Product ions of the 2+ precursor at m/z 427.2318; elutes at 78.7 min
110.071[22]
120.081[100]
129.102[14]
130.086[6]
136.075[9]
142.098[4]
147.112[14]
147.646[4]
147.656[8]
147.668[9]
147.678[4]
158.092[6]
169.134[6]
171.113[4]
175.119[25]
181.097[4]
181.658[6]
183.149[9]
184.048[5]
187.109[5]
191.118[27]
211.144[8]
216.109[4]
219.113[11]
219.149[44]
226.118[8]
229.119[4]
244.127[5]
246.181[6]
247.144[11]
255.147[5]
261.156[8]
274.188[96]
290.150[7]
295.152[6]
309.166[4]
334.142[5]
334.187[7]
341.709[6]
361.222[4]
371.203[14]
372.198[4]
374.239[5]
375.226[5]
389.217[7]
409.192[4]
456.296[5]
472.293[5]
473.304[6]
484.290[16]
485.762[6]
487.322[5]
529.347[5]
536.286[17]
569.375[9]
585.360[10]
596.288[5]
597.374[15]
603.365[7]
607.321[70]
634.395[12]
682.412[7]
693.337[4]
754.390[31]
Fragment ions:
- y1, 175.119
- y2, 274.188
- y3, 389.217
- y4, 536.286
- y5, 607.321
- y6, 754.390
- b2, 247.144
- y1-NH3, 158.092
- y3-H2O, 371.203
- a2, 219.149
- int FA-CO, 191.118
- int FA, 219.113
- int AFD, 334.142
- imm(F), 120.081
Peptide candidates: {"VFAFDVR": "very high"}
Elemental formula: C41H60N10O10
Calculated monoisotopic mass: 852.4494 Da
Bonds covered: 6 of 6
Protein match: Conserved protein (Rv2778c, I6Y1P2)
Location: 81-87
Measured neutral mass: 852.449 Da
Probable co-eluting peptide: VRDLLPPIVEK, 3+, precursor 426.93. Ions: y1 147.112, y3 375.226, b4 484.290, y5 585.360, b5 597.374, y6 682.412

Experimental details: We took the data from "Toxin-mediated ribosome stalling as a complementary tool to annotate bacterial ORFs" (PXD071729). The biological material was derived from Mycobacterium tuberculosis H37Rv. For digestion, trypsin was used. Instrument: Orbitrap Eclipse.